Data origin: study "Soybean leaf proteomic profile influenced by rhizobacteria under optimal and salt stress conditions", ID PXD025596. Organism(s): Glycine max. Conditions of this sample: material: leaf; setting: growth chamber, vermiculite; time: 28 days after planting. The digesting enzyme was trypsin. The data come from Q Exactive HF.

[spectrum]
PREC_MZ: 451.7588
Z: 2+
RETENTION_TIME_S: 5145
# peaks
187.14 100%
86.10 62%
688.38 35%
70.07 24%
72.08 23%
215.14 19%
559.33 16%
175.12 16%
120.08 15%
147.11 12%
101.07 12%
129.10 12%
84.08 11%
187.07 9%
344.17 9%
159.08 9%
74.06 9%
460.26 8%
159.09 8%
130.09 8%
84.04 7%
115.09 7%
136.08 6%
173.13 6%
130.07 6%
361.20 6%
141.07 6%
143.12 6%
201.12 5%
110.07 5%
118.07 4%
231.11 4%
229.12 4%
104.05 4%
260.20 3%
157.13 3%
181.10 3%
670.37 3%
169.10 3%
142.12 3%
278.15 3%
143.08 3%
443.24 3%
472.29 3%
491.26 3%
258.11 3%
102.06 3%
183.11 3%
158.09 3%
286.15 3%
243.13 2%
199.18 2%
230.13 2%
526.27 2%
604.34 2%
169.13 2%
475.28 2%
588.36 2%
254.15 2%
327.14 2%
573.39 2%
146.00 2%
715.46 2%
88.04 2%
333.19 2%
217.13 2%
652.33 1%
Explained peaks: 72.08 [V immonium] | 74.06 [a1+] | 84.04 [E-H2O immonium] | 86.10 [L/I immonium] | 102.06 [E immonium] | 158.09 [y1-NH3+] | 159.09 [W immonium] | 175.12 [y1+] | 187.14 [a2+] | 201.12 [int EV-CO] | 215.14 [b2+] | 229.12 [int EV] | 243.13 [int LE] | 286.15 [int VW] | 344.17 [y2-NH3+] | 361.20 [y2+] | 460.26 [y3+] | 559.33 [y4+] | 670.37 [y5-H2O+] | 688.38 [y5+]
Peptide matches:
- TLEVVWR (0.99)
Molecular formula: C42H67N11O11
Calculated monoisotopic mass: 901.5022 Da
Precursor error: +1.0 ppm
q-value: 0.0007
Measured neutral mass: 901.503 Da
Residues whose order the peaks leave open: T1-L2